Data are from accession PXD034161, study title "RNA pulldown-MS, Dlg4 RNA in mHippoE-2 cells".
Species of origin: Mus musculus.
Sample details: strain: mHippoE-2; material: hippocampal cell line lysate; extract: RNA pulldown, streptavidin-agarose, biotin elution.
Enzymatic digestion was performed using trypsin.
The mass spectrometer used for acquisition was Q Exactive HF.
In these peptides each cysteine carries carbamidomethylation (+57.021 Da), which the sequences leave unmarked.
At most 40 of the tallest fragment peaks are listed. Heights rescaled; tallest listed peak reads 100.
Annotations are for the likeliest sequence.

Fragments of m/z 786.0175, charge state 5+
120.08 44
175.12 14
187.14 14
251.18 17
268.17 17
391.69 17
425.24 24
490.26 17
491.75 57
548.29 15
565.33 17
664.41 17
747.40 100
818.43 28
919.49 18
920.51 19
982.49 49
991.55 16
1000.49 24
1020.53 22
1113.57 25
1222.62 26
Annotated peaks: 175.12 is y1 +R | 490.26 is y4 +SEV | 747.40 is y7 +GTV | 818.43 is y8 +A | 919.49 is y9 +T | 1020.53 is y10 +T | 1222.62 is y12 +TT | 1000.49 is b10 | 1113.57 is b11 +I | 391.69 is b8-18^2 | 982.49 is b10-18 | 491.75 is b10-18^2 | 548.29 is b11-18^2 | 268.17 is int PVA | 565.33 is int PVAPTV
Proposed peptide: EKDSAPTAVTIPVAPTVVNAAAPSTTTLTTTTAGTVSEVR, 0.60
Precursor neutral mass: 3925.051 Da